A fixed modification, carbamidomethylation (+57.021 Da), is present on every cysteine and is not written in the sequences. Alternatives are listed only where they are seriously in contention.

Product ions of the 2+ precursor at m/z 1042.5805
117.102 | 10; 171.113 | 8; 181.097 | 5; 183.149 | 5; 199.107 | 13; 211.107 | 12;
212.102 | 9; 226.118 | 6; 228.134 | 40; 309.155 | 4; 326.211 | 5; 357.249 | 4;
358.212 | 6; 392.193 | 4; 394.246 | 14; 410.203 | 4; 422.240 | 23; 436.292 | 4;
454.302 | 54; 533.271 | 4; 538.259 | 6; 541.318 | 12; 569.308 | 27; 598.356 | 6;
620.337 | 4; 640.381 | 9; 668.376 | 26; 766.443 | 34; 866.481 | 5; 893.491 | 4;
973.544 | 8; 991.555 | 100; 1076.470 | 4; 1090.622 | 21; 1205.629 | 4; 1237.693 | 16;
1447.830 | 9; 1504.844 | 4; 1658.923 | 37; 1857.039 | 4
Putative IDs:
1) VQPTPGGPIFVPQPAGSPPIK [99%]
Elemental formula: C98H154N24O26
Error: -0.1 ppm
Explained intensity: 81%
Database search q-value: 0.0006
Order not fixed by the main ion series: V1-Q2, P3-T4, P5-G6, P8-I9, P12-Q13, P14-A15, G16-S17, P19-K21
Assignments:
991.555  y10
454.302  y4
228.134  b2
1658.923  y17
766.443  y8
569.308  PGGPIF internal
422.240  VPQP internal
1090.622  y11
1237.693  y12
199.107  PT internal
211.107  b2-NH3
212.102  PGG internal
1447.830  y14
171.113  PT-CO internal
973.544  y10-H2O
358.212  PIF internal
226.118  QP internal
598.356  y6
538.259  PQPAGS internal
181.097  PT-H2O internal
309.155  PGGP internal
410.203  PTPGG internal
357.249  y3
1857.039  y19
1504.844  y15
436.292  y4-H2O

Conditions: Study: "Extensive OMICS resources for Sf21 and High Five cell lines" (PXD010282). Species listed for the study: Spodoptera frugiperda and Trichoplusia ni. Conditions of this sample: strain: Sf21; material: cells; extract: tryptic peptides, high pH reversed-phase prefractionated; method: MaxQuant Andromeda peak list, HCD FTMS. The peptides come from proteins digested with trypsin. Note that fragments of known charge are reported as if singly charged.